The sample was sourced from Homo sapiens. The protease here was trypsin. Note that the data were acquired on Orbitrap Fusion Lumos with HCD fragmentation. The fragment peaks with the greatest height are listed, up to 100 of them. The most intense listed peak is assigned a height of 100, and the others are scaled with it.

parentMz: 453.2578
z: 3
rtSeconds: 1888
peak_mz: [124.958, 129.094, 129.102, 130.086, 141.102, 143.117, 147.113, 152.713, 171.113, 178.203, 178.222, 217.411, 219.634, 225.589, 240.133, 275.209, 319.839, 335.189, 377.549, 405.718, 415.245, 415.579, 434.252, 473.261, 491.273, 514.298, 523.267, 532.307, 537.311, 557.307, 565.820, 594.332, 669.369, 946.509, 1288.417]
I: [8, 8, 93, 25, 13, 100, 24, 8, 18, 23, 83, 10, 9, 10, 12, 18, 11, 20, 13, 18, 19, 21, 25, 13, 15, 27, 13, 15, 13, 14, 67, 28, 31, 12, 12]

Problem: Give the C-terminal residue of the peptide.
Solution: That is lysine (K).

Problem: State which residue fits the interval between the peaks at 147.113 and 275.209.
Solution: Measured gap 128.096 versus residue mass 128.095: a match to lysine (K).

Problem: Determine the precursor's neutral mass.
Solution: Neutral mass: 1356.752 Da; formula: (m/z − 1.00728) × 3.

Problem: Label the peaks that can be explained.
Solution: 147.11 y1 +K | 275.21 y2 +K | 532.31 y4 +QE | 669.37 y5 +H | 335.19 y5 2+ | 473.26 y7 2+ +YL | 594.33 y8 2+ +K[GG] | 434.25 y9 3+ +L | 171.11 b2 +GL | 129.10 y1-H2O | 130.09 y1-NH3 | 514.30 y4-H2O | 143.12 a2 | 523.27 int(HQEK)

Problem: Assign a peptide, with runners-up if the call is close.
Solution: GLK[GG]YLHQEKK
Reliability: firm